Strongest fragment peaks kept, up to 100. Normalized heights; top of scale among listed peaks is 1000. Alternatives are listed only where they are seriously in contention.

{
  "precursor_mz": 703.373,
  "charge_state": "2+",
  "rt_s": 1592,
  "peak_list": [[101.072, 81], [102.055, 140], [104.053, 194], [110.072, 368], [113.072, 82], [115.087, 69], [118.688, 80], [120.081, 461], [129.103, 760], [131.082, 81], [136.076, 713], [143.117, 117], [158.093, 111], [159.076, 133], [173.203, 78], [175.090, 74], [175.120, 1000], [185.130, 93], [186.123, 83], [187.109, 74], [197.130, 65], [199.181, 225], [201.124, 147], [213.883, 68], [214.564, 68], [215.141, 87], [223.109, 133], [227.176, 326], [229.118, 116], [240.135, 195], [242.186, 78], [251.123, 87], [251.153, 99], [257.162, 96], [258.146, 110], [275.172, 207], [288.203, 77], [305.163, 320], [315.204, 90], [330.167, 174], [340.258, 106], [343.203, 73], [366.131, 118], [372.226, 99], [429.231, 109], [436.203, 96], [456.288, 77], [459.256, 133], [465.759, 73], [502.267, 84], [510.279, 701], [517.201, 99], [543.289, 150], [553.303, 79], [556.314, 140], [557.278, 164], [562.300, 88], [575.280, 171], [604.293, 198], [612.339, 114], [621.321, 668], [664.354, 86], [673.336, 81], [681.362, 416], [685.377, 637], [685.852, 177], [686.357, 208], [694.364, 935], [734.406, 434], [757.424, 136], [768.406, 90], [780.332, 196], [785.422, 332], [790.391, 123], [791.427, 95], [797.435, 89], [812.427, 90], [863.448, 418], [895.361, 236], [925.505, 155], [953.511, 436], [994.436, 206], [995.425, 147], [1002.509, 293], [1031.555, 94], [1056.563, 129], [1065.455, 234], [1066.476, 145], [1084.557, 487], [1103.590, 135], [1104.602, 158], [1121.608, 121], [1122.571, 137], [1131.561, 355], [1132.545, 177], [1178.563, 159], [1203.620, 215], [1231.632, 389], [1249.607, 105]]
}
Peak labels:
175.120: y_1
621.321: y_5
734.406: y_6
863.448: y_7
510.279: y_8^2
159.076: b_2
258.146: b_3
543.289: b_5
785.422: b_7
953.511: b_9
1084.557: b_10
1231.632: b_11
158.093: y_1-NH3
305.163: y_2-NH3
436.203: y_3-NH3
604.293: y_5-NH3
1131.561: y_9-NH3
240.135: b_3-H2O
131.082: a_2
757.424: a_7
1056.563: a_10
1203.620: a_11
694.364: parent-H2O^2
201.124: int. TV
229.118: int. VE
330.167: int. TVE
102.055: immonium E
104.053: immonium M
120.081: immonium F
Hits:
  GTVERELPAMFR - firm, 99%
Mods: none | Molecular formula: C61H100N18O18S | Bond coverage: 9 of 11 | Stretches of unproven order: G1-T2, P8-A9

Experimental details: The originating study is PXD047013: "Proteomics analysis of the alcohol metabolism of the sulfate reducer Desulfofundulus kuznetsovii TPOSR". The sample was sourced from Desulfofundulus sp. TPOSR. Cleaved with trypsin. Instrument: Orbitrap Exploris 480, HCD.